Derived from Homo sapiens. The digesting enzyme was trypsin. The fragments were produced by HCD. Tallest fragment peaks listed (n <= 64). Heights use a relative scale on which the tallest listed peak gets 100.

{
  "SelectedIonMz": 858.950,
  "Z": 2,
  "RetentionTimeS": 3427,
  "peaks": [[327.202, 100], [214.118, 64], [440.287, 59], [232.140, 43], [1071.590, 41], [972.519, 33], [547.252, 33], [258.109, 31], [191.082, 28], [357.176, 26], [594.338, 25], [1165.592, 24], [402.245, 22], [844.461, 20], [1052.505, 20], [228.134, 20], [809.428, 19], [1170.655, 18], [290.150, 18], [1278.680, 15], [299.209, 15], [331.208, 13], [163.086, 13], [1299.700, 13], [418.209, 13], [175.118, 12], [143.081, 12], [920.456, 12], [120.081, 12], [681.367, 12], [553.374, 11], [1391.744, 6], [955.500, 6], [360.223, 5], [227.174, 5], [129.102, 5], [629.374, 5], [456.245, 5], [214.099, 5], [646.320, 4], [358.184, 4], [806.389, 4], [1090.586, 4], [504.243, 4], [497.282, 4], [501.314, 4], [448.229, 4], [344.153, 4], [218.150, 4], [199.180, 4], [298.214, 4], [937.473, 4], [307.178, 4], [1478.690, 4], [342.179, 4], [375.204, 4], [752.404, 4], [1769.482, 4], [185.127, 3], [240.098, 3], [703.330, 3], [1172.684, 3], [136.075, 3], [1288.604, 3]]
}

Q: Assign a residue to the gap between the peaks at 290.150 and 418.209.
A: Here the gap is 128.059, a match for glutamine (Q) with its residue mass of 128.059.

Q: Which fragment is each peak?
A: 175.118 (y1), 232.140 (y2), 331.208 (y3), 402.245 (y4), 501.314 (y5), 629.374 (y6), 844.461 (y8), 972.519 (y9), 1071.590 (y10), 1170.655 (y11), 1299.700 (y12), 191.082 (b1), 290.150 (b2), 418.209 (b3), 547.252 (b4), 646.320 (b5), 955.500 (y9-NH3), 163.086 (a1), 228.134 (int AVG), 327.202 (int VVQ), 344.153 (int QSQ), 357.176 (int VQE), 456.245 (int VQEV), 120.081 (F immonium)

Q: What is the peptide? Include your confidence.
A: [Carbamyl]-FVQEVVQSQQVAVGR
Match confidence: strong, 90%

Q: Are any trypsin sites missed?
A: None.